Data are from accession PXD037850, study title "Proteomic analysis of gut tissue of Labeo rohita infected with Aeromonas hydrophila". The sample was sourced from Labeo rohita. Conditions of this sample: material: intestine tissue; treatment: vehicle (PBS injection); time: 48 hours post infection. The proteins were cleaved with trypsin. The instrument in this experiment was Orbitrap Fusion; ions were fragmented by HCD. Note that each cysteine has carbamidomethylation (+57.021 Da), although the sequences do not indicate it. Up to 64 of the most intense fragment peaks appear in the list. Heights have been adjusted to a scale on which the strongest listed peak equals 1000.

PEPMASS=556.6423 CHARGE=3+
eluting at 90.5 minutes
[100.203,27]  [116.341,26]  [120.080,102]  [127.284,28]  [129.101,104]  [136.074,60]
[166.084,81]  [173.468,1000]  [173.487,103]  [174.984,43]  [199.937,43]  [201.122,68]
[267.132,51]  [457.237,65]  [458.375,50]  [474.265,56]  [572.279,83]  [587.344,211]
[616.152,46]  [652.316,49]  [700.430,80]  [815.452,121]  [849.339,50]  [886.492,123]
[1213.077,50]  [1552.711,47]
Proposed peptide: LWTNGPIADILQQAK
Reliability: fairly high
PTMs: none
Precursor mass error: +0.5 ppm
Intensity explained: 33%
Backbone bonds with an ion: 6 of 14
From protein: pancreatic elastase II (ROHU_014834, A0A498NSI9)
Position in protein: 160-174
Taxon: Labeo rohita
Precursor neutral mass: 1666.905 Da
Order not fixed by the main ion series: L1-G5, P6-I7, Q12-K15
Ion assignments: 129.101: y1-H2O; 201.122: y2-NH3; 457.237: y4-NH3; 474.265: y4; 572.279: b5; 587.344: y5; 700.430: y6; 815.452: y7; 886.492: y8